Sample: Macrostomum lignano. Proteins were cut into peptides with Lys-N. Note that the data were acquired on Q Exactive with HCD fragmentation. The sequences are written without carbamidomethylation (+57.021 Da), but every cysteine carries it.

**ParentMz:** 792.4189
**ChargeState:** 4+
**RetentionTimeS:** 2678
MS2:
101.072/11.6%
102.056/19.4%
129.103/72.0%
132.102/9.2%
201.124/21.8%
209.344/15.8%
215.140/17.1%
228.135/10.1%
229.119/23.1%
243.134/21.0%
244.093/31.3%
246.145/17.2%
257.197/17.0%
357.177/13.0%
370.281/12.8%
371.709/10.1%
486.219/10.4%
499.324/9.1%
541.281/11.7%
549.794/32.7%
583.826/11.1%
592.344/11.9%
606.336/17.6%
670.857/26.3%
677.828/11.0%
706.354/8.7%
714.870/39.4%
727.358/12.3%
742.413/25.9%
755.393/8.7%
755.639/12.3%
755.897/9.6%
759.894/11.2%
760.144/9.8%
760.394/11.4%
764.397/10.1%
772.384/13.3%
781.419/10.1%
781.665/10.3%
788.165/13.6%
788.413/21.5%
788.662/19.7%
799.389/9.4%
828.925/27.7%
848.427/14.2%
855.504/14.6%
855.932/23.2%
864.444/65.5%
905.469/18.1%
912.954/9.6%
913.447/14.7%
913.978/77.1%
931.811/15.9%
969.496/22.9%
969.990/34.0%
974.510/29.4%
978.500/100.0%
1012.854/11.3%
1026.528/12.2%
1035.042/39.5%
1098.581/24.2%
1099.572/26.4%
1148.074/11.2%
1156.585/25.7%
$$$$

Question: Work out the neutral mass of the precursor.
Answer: By the relation M = (m/z − 1.00728) × 4, M is 3165.646 Da.

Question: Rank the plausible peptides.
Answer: KKLEQDINELEVALDNANRARAEGDKNL
ID confidence: 99%
Runners-up: none

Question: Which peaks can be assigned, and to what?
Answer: [(101.07, "imm Q"), (102.06, "imm E"), (129.10, "b2 2+"), (132.10, "y1"), (215.14, "int(LE-CO)"), (228.14, "y2-H2O"), (229.12, "y2-NH3"), (243.13, "int(LE)"), (244.09, "int(QD)"), (246.15, "y2"), (257.20, "b2"), (357.18, "int(QDI)"), (370.28, "b3"), (371.71, "b6 2+"), (486.22, "int(LEQD)"), (499.32, "b4"), (541.28, "b9-NH3 2+"), (549.79, "b9 2+"), (606.34, "b10 2+"), (670.86, "b11 2+"), (706.35, "y13-NH3 2+"), (714.87, "y13 2+"), (742.41, "b6"), (760.39, "y27 4+"), (772.38, "y14 2+"), (788.17, "parent-NH3 4+"), (788.41, "parent-NH3 4+ isotope"), (788.66, "parent-NH3 4+ 2nd isotope"), (828.93, "y15 2+"), (855.93, "y16-NH3 2+"), (864.44, "y16 2+"), (905.47, "y17-NH3 2+"), (913.98, "y17 2+"), (931.81, "b25 3+"), (969.50, "y18-H2O 2+"), (969.99, "y18-NH3 2+"), (974.51, "b26 3+"), (978.50, "y18 2+"), (1026.53, "y19-NH3 2+"), (1035.04, "y19 2+"), (1098.58, "b9"), (1099.57, "y20 2+"), (1148.07, "y21-NH3 2+"), (1156.59, "y21 2+")]